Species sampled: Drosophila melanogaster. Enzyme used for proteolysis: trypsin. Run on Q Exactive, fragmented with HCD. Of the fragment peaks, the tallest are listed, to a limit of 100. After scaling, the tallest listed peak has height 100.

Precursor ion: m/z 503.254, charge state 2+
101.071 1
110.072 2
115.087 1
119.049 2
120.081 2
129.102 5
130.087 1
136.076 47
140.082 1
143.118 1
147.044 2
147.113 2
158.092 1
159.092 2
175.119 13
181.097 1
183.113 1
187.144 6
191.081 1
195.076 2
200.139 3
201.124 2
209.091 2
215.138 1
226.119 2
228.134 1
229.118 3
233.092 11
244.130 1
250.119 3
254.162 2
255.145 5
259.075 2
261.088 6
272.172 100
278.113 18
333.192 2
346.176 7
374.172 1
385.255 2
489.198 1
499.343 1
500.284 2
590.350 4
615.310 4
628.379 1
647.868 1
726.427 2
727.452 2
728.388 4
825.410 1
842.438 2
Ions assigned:
ion	m/z
y1	175.119
y2	272.172
y4	500.284
y5	615.310
y6	728.388
y7	842.438
b2	278.113
y1-17	158.092
y2-18	254.162
y2-17	255.145
y7-17	825.410
b2-17	261.088
b3-17	374.172
b4-17	489.198
a2	250.119
internal NI-28	200.139
internal ID-28	201.124
internal NI	228.134
internal ID	229.118
imm Y	136.076
Match: YNIDLDPR
Estimated probability: 99%
Competing matches: n/a
PTMs: none; Calculated monoisotopic mass: 1004.4927 Da; Matched intensity: 75%; Cleavages seen: 6 of 7; Organism: Drosophila melanogaster; Stretches of unproven order: L5-D6